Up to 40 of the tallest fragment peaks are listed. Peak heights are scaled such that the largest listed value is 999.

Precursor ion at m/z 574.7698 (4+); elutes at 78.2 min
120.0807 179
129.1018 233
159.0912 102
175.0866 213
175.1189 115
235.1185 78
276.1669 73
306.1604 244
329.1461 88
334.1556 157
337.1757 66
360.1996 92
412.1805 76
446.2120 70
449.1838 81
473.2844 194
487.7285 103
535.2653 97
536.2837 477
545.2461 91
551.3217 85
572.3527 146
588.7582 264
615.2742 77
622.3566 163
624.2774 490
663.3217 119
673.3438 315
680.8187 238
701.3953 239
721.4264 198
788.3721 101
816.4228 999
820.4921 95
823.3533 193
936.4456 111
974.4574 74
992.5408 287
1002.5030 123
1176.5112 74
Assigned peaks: 175.1189 = y1 +R, 276.1669 = y2 +T, 536.2837 = y4 +PY, 673.3438 = y5 +H, 337.1757 = y5 2+, 788.3721 = y6 +D, 974.4574 = y7 +W, 487.7285 = y7 2+, 545.2461 = y8 2+ +D, 1176.5112 = y9 +S, 588.7582 = y9 2+, 624.2774 = y10 2+ +A, 680.8187 = y11 2+ +L, 535.2653 = b6, 663.3217 = b7 +Q, 823.3533 = b8 +C[Carbamidomethyl], 412.1805 = b8 2+, 936.4456 = b9 +L, 615.2742 = y10-H2O 2+, 446.2120 = b5-H2O, 235.1185 = int(PH), 159.0912 = immonium W
Interpretation: GAPHTAQC[Carbamidomethyl]LLASDWDHPYTR, confident
Modified residues: carbamidomethylation on C8 | Cleavages seen: 13 of 19 | From protein: Probable glycine dehydrogenase (decarboxylating) (gcvP, P9WN53) | Protein positions: 880-899 | Protein's organism: Mycobacterium tuberculosis | Stretches of unproven order: G1-A6, P17-Y18

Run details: The biological source of the sample is Mycobacterium tuberculosis H37Rv. Digest: trypsin. Acquired on Orbitrap Eclipse.